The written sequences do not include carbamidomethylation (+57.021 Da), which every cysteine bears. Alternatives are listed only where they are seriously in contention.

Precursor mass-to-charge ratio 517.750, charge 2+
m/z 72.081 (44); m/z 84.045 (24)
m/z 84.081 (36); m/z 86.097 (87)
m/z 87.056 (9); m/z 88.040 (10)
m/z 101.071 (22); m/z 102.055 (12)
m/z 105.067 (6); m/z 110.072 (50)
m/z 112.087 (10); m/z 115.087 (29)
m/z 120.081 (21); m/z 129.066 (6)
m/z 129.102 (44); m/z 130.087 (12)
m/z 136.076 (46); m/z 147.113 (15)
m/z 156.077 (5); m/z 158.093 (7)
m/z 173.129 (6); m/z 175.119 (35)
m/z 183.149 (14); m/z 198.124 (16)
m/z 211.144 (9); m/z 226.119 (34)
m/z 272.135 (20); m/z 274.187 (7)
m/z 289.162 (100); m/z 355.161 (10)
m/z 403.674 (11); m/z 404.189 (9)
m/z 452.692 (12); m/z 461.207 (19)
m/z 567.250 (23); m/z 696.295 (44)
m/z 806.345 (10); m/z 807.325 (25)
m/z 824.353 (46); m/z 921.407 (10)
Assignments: 84.045 = E-H2O immonium; 86.097 = L/I immonium; 87.056 = N immonium; 88.040 = D immonium; 101.071 = Q immonium; 102.055 = E immonium; 112.087 = R-NH3 immonium; 136.076 = Y immonium; 158.093 = y1-NH3+; 175.119 = y1+; 183.149 = a2+; 198.124 = internal PQ-CO; 211.144 = b2+; 226.119 = internal PQ; 272.135 = y2-NH3+; 289.162 = y2+; 355.161 = internal PQE; 403.674 = y6-H2O++; 404.189 = y3+; 452.692 = y7-NH3++; 461.207 = y7++; 567.250 = y4+; 696.295 = y5+; 806.345 = y6-H2O+; 807.325 = y6-NH3+; 824.353 = y6+; 921.407 = y7+
ID: LPQEYDNR (0.99)
Modified residues: none; Chemical formula: C44H67N13O16; Explained intensity: 71%; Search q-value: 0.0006; Protein match: 26S protease regulatory subunit 6A, putative (PF3D7_1130400, Q8II60); Location: 164-171; Protein's organism: Plasmodium falciparum; Observed mass: 1033.485 Da; Order taken from the database: none

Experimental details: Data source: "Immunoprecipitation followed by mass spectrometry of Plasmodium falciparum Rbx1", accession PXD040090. This sample is of Plasmodium falciparum 3D7 origin. Experimental condition: genotype: episomal PfRbx1-myc expression; treatment: Myc-Trap immunoprecipitation; extract: anti-Myc immunoprecipitate eluate. Protein cleavage by trypsin. Spectra were recorded on Q Exactive HF using HCD fragmentation.